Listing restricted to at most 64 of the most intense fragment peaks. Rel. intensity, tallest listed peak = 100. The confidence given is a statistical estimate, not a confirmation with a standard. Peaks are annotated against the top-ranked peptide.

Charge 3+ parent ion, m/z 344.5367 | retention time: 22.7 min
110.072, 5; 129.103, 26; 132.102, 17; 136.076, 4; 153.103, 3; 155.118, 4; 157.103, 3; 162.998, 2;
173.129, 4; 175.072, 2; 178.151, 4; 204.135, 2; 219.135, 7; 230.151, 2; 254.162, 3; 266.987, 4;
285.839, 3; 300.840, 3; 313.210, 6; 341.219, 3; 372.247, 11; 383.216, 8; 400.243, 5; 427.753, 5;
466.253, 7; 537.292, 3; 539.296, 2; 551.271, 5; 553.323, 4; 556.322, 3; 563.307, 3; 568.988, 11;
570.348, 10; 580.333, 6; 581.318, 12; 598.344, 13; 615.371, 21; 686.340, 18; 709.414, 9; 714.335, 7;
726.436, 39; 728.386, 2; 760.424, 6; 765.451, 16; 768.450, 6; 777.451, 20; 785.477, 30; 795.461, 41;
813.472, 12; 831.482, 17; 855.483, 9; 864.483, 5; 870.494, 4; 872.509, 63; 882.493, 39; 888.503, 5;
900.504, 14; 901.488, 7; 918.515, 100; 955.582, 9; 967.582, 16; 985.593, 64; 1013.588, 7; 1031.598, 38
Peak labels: 132.102 y1 | 219.135 y2 | 313.210 b2 | 372.247 a3 | 383.216 b3-NH3 | 400.243 b3 | 570.348 a5 | 580.333 b5-H2O | 581.318 b5-NH3 | 598.344 b5 | 709.414 b6-NH3 | 726.436 b6 | 785.477 a7 | 795.461 b7-H2O | 813.472 b7 | 872.509 a8 | 882.493 b8-H2O | 900.504 b8 | 1031.598 parent
Suggested sequence: RRSPTKSSL, high, 99%
Mods: none; Formula: C42H78N16O14; Theoretical neutral mass: 1030.5883 Da; Precursor error: -0.1 ppm; Intensity explained: 45%; Backbone bonds with an ion: 6 of 8; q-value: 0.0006; Protein match: RNA-binding protein 14 (RBM14, Q96PK6); Protein's organism: Homo sapiens; Order not fixed by the main ion series: P4-T5

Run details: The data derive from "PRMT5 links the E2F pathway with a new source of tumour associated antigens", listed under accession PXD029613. Organism of origin: Homo sapiens. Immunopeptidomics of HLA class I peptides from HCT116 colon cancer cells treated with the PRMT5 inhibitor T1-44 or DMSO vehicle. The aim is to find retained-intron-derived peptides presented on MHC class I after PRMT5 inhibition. The sample: strain: HCT116; material: colon cancer cells. No digest: the peptides were measured without adding a protease. Analysis was carried out on Orbitrap Fusion Lumos.